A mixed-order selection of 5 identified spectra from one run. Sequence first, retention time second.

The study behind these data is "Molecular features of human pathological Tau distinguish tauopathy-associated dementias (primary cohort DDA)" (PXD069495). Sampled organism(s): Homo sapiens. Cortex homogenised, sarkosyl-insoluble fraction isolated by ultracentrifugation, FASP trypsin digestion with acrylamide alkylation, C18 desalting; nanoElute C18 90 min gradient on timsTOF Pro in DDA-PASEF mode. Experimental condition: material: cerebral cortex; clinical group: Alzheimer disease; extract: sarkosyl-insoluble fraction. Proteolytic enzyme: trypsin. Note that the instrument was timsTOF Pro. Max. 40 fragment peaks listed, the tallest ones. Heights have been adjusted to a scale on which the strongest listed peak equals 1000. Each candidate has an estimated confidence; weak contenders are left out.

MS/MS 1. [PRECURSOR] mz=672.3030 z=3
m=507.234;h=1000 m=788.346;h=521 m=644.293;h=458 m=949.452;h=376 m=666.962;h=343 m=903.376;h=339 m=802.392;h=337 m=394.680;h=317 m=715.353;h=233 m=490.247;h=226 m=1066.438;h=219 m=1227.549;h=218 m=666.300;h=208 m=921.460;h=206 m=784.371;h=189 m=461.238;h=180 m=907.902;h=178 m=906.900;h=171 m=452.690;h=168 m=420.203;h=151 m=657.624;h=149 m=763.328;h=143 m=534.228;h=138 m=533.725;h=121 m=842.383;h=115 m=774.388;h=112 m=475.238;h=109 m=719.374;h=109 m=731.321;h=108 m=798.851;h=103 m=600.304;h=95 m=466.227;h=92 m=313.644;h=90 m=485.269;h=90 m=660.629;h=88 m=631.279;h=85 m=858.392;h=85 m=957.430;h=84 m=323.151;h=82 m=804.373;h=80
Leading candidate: TTMRPQSFYDGSHSC[Propionamide]AR
Confidence: 99%
Not ruled out: none
Explained peaks: 313.644 [y5-H2O++]; 394.680 [y7++]; 420.203 [y3]; 466.227 [b8-H2O++]; 475.238 [b8++]; 490.247 [b4]; 507.234 [y4]; 533.725 [y9++]; 534.228 [y9++ isotope]; 644.293 [y5]; 666.300 [prec-H2O+++]; 715.353 [b6]; 731.321 [y6]; 763.328 [y13++]; 784.371 [b7-H2O]; 788.346 [y7]; 802.392 [b7]; 903.376 [y8]; 906.900 [y15++]; 921.460 [a8]; 949.452 [b8]; 957.430 [y16++]; 1066.438 [y9]; 1227.549 [b10]
Eluted at 27.5 min

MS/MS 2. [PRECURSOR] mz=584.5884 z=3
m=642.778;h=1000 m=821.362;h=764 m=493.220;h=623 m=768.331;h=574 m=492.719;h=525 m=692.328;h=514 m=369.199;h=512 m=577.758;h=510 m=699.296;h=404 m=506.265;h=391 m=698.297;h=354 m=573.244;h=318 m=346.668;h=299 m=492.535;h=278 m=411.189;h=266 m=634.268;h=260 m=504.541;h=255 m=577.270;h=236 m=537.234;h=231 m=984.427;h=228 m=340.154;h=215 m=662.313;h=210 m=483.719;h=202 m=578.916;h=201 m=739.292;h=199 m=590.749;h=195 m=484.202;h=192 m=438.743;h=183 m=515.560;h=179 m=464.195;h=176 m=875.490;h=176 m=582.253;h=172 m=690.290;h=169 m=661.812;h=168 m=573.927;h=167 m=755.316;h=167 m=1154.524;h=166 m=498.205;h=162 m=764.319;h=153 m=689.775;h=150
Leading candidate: [Gln->pyro-Glu]-QIDQNWYEGEHHGR
Confidence: 99%
Not ruled out: none
Explained peaks: 340.154 [b3]; 346.668 [y6++]; 369.199 [y3]; 411.189 [y7++]; 464.195 [NWY internal]; 483.719 [y8-H2O++]; 484.202 [y8-NH3++]; 492.719 [y8++]; 493.220 [y8++ isotope]; 506.265 [y4]; 578.916 [prec-NH3+++]; 582.253 [b5]; 634.268 [y10-NH3++]; 642.778 [y10++]; 692.328 [y6]; 698.297 [y11-NH3++]; 755.316 [y12-H2O++]; 764.319 [y12++]; 768.331 [b6]; 821.362 [y7]; 984.427 [y8]
Eluted at 40.9 min

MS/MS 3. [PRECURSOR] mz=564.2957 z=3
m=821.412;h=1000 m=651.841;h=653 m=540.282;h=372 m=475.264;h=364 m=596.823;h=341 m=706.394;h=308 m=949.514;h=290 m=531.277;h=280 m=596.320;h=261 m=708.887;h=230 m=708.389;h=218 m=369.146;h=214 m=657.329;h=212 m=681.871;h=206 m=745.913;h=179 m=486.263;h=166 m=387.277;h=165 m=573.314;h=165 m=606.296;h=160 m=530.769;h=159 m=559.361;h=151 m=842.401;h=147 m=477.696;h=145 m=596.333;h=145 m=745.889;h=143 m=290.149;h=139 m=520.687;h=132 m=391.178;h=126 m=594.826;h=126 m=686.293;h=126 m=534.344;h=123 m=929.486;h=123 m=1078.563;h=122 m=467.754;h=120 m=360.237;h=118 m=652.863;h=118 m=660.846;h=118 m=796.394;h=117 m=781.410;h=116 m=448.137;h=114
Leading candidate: EAEGLLEKDGDFLVR
Confidence: 99%
Not ruled out: none
Explained peaks: 369.146 [b4-H2O]; 387.277 [y3]; 475.264 [y8++]; 530.769 [y9-H2O++]; 531.277 [y9-NH3++]; 534.344 [y4]; 596.320 [y10++]; 596.823 [y10++ isotope]; 652.863 [y11++]; 706.394 [y6]; 745.889 [y13++]; 781.410 [y14++]; 821.412 [y7]; 949.514 [y8]; 1078.563 [y9]
Eluted at 63.4 min

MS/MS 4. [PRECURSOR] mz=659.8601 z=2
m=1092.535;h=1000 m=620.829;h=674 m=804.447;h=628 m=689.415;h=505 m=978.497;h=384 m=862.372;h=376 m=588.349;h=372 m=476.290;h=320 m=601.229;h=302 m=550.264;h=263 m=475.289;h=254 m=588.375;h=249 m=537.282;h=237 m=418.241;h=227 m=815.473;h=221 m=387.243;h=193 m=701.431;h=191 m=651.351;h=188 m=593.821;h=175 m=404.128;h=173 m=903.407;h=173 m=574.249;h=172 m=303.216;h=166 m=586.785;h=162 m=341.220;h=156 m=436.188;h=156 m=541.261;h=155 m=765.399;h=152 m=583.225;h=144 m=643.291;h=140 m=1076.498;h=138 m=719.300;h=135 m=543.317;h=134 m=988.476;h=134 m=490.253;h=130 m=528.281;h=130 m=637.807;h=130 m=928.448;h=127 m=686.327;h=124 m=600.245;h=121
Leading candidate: ILNC[Propionamide]DTITQVK
Confidence: 99%
Not ruled out: none
Explained peaks: 341.220 [b3]; 404.128 [NC[Propionamide]D internal]; 475.289 [y4]; 588.375 [y5]; 651.351 [prec-NH3++]; 689.415 [y6]; 804.447 [y7]; 928.448 [b8-NH3]; 978.497 [y8]; 1092.535 [y9]
Eluted at 44.2 min

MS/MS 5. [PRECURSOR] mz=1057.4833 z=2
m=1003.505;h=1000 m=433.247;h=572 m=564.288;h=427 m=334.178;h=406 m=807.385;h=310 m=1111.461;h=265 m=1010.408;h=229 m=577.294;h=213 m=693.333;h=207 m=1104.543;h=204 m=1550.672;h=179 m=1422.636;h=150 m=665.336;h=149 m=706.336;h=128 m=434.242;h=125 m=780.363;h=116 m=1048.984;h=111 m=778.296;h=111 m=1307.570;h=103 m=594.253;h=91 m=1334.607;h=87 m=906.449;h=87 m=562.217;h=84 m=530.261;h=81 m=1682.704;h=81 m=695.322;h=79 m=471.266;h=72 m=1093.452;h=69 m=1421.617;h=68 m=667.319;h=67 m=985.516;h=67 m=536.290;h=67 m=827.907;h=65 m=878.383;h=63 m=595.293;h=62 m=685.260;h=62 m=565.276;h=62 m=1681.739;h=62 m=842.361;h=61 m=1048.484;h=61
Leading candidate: GIYVMESDDTPVTESDLSR
Confidence: 99%
Not ruled out: none
Explained peaks: 334.178 [b3]; 433.247 [b4]; 536.290 [a5]; 564.288 [b5]; 577.294 [y5]; 665.336 [a6]; 693.333 [b6]; 706.336 [y6]; 780.363 [b7]; 807.385 [y7]; 906.449 [y8]; 1003.505 [y9]; 1010.408 [b9]; 1048.484 [prec-H2O++]; 1048.984 [prec-NH3++]; 1093.452 [b10-H2O]; 1104.543 [y10]; 1111.461 [b10]; 1307.570 [b12]; 1334.607 [y12]; 1421.617 [y13]; 1550.672 [y14]; 1681.739 [y15]
Eluted at 65.6 min